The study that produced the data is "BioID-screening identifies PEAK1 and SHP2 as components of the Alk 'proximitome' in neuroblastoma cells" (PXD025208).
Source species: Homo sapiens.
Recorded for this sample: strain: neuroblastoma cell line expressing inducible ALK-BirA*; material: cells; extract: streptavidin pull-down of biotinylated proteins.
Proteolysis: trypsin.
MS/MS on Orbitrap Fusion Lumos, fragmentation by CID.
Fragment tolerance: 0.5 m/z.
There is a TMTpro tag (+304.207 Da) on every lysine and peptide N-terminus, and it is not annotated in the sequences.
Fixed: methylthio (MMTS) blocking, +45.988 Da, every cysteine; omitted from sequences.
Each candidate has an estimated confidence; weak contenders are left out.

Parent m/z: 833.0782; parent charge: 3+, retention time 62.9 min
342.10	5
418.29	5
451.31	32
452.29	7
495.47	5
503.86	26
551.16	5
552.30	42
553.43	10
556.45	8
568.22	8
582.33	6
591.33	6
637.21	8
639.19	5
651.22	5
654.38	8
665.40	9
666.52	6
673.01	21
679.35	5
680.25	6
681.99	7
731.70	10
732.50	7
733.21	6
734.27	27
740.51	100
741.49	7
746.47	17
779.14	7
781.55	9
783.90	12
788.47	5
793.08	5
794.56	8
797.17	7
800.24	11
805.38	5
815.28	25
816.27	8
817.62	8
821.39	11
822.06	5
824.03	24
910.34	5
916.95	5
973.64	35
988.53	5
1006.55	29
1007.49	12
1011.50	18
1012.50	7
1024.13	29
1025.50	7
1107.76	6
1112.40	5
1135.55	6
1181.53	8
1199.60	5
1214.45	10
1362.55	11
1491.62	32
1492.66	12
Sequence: M[+15.9949]LEDSESSYEPDELTK
Estimated confidence: 0.99
Modified residues: oxidation on M1; Chemical formula: C94[13C]14H171N19[15N]4O41S; Intensity explained: 47%; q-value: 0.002; Protein: Neogenin (NEO1, Q92859); Species: Homo sapiens; Measured neutral mass: 2496.213 Da
Matched peaks: 451.31 y1; 552.30 y2; 665.40 y3; 794.56 y4; 1006.55 y6; 503.86 y6²⁺; 1135.55 y7; 568.22 y7²⁺; 1025.50 b6; 1112.40 b7; 1199.60 b8; 1362.55 b9; 681.99 b9²⁺; 1491.62 b10; 746.47 b10²⁺; 916.95 b13²⁺; 973.64 b14²⁺; 1024.13 b15²⁺; 988.53 y6-H2O; 1181.53 b8-H2O; 591.33 b8-H2O²⁺; 673.01 b9-H2O²⁺; 553.43 y2 iso1; 1007.49 y6 iso1; 1492.66 b10 iso1